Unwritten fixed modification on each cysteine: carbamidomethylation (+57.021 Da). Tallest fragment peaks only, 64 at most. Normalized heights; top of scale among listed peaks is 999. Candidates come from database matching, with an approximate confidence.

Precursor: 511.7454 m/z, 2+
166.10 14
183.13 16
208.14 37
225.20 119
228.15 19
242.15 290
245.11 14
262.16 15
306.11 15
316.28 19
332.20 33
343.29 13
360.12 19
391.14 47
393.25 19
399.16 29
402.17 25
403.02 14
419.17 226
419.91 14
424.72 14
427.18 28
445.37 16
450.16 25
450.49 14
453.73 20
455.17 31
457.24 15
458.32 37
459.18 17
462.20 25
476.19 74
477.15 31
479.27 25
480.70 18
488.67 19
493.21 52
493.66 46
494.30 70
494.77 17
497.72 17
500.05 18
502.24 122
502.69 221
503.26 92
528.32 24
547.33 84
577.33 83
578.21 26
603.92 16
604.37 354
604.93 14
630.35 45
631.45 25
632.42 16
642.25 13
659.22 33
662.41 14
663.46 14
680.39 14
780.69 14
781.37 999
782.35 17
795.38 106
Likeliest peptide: VKDDDGFAR (confidence 99%)
Elemental formula: C43H67N13O16
Intensity explained: 14%
Bond coverage: 4 of 8
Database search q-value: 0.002
Taxon: Prymnesium parvum
Neutral mass: 1021.476 Da
Order not shown by the fragments: V1-K2, F7-R9
Peak annotations: 450.16 (y4) | 458.32 (b4) | 502.69 (precursor-H2O²⁺) | 547.33 (y5-H2O) | 630.35 (b6) | 631.45 (b6 isotope) | 795.38 (y7)

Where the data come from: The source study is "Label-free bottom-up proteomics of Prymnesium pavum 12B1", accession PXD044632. Derived from Prymnesium parvum. Conditions of this sample: strain: 12B1; material: lyophilized cell pellet; extract: tryptic peptides (urea/SDS lysate). Protein digestion was performed with trypsin. Fragmentation: CID; instrument: Orbitrap Fusion. Fragment tolerance: 0.5 m/z.